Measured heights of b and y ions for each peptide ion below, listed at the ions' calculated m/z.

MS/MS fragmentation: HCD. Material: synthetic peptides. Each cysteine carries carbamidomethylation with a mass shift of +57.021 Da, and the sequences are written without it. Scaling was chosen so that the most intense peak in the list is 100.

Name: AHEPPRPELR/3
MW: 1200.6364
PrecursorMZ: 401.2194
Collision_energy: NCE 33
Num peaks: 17
175.12 14 y1
209.10 32 b2
257.65 1 y4^2+
288.20 20 y2
335.70 2 y5^2+
338.15 8 b3
384.23 5 y6^2+
417.25 1 y3
432.76 100 y7^2+
435.20 1 b4
457.73 1 b8^2+
497.28 24 y8^2+
514.30 13 y4
565.81 5 y9^2+
670.40 1 y5
688.35 3 b6
767.45 1 y6

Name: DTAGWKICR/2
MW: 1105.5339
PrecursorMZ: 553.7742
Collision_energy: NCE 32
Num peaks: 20
175.12 18 y1
217.08 38 b2
288.12 8 b3
288.67 9 y4^2+
335.15 27 y2
345.14 26 b4
381.71 17 y5^2+
410.22 60 y6^2+
445.74 100 y7^2+
448.23 65 y3
496.26 64 y8^2+
531.22 9 b5
576.33 99 y4
659.31 1 b6
762.41 38 y5
772.40 5 b7
819.43 89 y6
890.47 51 y7
932.43 2 b8
991.51 1 y8

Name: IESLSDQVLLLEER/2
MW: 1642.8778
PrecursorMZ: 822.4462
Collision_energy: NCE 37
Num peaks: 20
175.12 45 y1
243.13 100 b2
304.16 61 y2
330.17 53 b3
433.20 32 y3
443.25 2 b4
530.28 1 b5
546.29 43 y4
645.31 1 b6
659.37 44 y5
772.46 63 y6
871.52 33 y7
985.52 1 b9
999.58 42 y8
1098.60 1 b10
1114.61 29 y9
1201.64 68 y10
1314.73 12 y11
1401.76 35 y12
1530.80 5 y13

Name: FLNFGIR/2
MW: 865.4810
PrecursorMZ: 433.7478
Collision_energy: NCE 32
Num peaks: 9
175.12 13 y1
246.65 1 y4^2+
261.16 10 b2
288.20 2 y2
345.22 13 y3
375.20 3 b3
492.29 22 y4
606.34 100 y5
719.42 23 y6

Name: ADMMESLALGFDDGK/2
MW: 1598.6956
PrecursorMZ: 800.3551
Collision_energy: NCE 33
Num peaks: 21
147.11 4 y1
187.07 10 b2
204.13 25 y2
318.11 54 b3
319.16 29 y3
434.19 30 y4
449.15 6 b4
578.19 6 b5
581.26 22 y5
638.28 100 y6
665.23 4 b6
751.36 61 y7
778.31 4 b7
822.40 70 y8
849.35 3 b8
935.48 23 y9
962.43 1 b9
1022.52 48 y10
1151.56 34 y11
1282.60 13 y12
1413.64 1 y13

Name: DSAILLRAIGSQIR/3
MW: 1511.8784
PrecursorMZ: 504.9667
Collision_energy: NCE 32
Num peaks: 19
175.12 7 y1
203.07 11 b2
274.10 8 b3
288.20 1 y2
387.19 4 b4
416.26 1 y3
450.77 6 y8^2+
500.27 1 b5
503.29 2 y4
507.31 29 y9^2+
549.32 1 b11^2+
560.32 14 y5
563.86 100 y10^2+
620.40 69 y11^2+
655.92 62 y12^2+
673.40 2 y6
699.43 4 y13^2+
744.44 4 y7
840.49 4 b8

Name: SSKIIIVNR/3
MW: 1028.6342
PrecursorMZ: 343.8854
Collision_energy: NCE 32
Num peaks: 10
175.07 4 b2
175.12 63 y1
289.16 37 y2
303.17 18 b3
388.23 100 y3
416.25 52 b4
501.31 37 y4
529.33 19 b5
614.40 8 y5
727.48 5 y6

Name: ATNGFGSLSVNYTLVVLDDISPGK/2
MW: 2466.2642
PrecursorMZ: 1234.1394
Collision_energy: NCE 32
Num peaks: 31
147.11 6 y1
173.09 5 b2
204.13 12 y2
287.14 2 b3
301.19 100 y3
344.16 17 b4
388.22 61 y4
491.22 7 b5
501.30 16 y5
548.25 4 b6
616.33 25 y6
635.28 5 b7
731.36 33 y7
748.36 5 b8
835.39 4 b9
844.44 50 y8
934.46 3 b10
943.51 49 y9
1042.58 27 y10
1048.51 2 b11
1155.66 18 y11
1211.57 3 b12
1256.71 29 y12
1419.77 21 y13
1425.70 2 b14
1533.82 37 y14
1632.88 14 y15
1719.92 31 y16
1833.00 8 y17
1920.03 4 y18
1977.05 8 y19